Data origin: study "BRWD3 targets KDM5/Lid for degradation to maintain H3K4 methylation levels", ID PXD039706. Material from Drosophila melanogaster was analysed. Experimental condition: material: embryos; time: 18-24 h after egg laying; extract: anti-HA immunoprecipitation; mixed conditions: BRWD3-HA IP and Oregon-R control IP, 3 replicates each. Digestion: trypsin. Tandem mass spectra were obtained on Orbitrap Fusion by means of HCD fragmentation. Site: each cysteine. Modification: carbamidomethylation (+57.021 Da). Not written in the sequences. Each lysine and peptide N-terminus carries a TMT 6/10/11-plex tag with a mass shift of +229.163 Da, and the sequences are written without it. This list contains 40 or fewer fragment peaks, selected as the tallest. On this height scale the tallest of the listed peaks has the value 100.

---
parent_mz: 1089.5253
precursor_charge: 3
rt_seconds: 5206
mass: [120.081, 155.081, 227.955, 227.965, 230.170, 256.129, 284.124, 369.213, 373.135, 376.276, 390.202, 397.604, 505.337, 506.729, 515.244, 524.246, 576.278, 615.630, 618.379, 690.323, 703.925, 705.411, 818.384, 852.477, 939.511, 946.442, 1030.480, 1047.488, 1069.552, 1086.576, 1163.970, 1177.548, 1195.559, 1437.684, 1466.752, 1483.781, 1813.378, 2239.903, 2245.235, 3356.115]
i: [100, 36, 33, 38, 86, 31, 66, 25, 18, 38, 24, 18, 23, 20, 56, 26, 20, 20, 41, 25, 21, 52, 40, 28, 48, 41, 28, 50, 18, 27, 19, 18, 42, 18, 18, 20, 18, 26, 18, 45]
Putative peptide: CWNQQTFIESCTPGEIFSFSNQK
Assignment confidence: almost certain, 99%
PTMs: only the fixed ones; Theoretical neutral mass: 3265.5578 Da; Precursor error: -1.1 ppm; Protein's organism: Drosophila melanogaster; Measured neutral mass: 3265.554 Da
Interpreted peaks:
120.08,imm(F)
155.08,internal-PG
230.17,whole tag
256.13,internal-TPG
284.12,internal-PGE
376.28,y1
390.20,b1
576.28,b2
618.38,y3
690.32,b3
705.41,y4
818.38,b4
852.48,y5
939.51,y6
946.44,b5
1047.49,b6
1069.55,y7-NH3
1086.58,y7